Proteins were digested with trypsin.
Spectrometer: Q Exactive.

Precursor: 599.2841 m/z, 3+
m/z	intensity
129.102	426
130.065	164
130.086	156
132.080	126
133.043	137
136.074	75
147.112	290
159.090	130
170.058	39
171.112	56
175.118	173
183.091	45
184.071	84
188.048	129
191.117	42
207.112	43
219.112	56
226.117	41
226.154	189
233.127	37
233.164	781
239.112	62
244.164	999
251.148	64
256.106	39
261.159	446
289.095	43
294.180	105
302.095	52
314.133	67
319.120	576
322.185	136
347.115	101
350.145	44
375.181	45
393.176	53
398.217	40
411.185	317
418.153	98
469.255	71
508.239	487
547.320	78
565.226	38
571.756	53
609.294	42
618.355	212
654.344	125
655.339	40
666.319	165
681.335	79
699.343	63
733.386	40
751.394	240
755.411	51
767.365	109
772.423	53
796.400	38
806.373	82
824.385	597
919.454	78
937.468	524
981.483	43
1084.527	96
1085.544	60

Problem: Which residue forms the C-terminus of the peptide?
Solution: That is lysine (K).

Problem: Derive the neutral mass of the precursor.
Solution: From (m/z − 1.00728) × 3 we get 1794.830 Da.

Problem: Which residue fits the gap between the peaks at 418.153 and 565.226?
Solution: Here the gap is 147.073, a match for phenylalanine (F) with its residue mass of 147.068.

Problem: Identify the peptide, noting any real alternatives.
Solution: C(cam)WAFLHTEPPPTDPK, 99%

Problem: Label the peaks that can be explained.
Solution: 147.112 (y1), 244.164 (y2), 654.344 (y6), 751.394 (y7), 981.483 (y9), 347.115 (b2), 418.153 (b3), 565.226 (b4), 571.756 (b9++), 129.102 (y1-H2O), 130.086 (y1-NH3), 226.154 (y2-H2O), 733.386 (y7-H2O), 681.335 (y12-NH3++), 133.043 (a1), 319.120 (a2), 314.133 (internal PTD), 398.217 (internal FLH), 411.185 (internal PPTD), 469.255 (internal AFLH), 508.239 (internal PPPTD), 159.090 (W immonium)

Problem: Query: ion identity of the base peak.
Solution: The m/z 244.164 peak is y2, meaning the last 2 residues (PK), charge 1+.

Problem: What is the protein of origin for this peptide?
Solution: Uncharacterized protein (NITMOv2_4343, A0A0K2GIM3), residues 45 to 59.